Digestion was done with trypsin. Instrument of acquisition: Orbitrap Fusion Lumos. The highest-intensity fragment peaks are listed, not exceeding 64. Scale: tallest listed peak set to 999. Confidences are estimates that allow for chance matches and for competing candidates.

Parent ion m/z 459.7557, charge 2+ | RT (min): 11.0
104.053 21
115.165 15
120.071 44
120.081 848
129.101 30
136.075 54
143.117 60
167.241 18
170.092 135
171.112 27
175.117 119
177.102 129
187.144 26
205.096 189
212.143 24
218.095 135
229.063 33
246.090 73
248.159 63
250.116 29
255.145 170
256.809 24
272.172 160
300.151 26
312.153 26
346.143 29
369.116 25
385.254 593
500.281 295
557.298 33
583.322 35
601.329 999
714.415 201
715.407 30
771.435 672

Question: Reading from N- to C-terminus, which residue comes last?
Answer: R = arginine.

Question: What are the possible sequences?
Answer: FGITDLPR - 0.99

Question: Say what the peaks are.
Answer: 601.329 is y5, 120.081 is Imm-F, 771.435 is y7, 385.254 is y3, 500.281 is y4, 714.415 is y6, 205.096 is b2, 255.145 is y2-NH3, 272.172 is y2, 177.102 is a2, 175.117 is y1, 143.117 is int. GI-CO, 583.322 is y5-H2O, 171.112 is int. GI

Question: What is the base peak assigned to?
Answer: What appears at m/z 601.329 is y5, namely the last 5 residues (TDLPR), charge 1+.

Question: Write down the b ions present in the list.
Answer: b2.